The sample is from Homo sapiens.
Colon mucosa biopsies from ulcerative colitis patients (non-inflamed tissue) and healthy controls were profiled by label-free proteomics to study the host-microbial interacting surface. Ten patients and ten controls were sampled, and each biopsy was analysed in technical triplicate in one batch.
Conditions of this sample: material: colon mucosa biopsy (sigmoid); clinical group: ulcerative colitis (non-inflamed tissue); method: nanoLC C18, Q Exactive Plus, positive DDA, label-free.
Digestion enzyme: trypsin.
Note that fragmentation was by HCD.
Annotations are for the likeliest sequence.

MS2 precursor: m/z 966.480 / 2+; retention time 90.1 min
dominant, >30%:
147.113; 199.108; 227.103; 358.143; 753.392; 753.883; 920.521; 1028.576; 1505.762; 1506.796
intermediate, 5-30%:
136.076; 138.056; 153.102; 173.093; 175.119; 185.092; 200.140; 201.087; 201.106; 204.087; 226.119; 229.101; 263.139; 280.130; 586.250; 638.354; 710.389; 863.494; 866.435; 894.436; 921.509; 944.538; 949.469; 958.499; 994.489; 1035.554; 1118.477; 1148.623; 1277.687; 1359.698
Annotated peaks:
136.076  immonium Y
147.113  y(1)
173.093  a(2)
199.108  int PE-CO
201.087  b(2)
201.106  int PM-CO
227.103  int PE
229.101  int PM
280.130  b(3)-H2O
358.143  int EPM
586.250  int PMELD
638.354  y(6)
753.392  y(14)^2
863.494  y(8)
866.435  y(16)^2
920.521  y(9)
1035.554  y(10)
1148.623  y(11)
1277.687  y(12)
1505.762  y(14)
Rank 1: EAPEPMELDGPKGTGYIK (very high, 99%)
Mods: none
Theoretical neutral mass: 1930.9346 Da
Share of listed intensity explained: 66%
Source protein: Signal transducer and activator of transcription 1-alpha/beta (STAT1, P42224)
Neutral mass: 1930.945 Da
Residues whose order the peaks leave open: E1-A2, P3-E4, P5-M6, P11-K12, G13-I17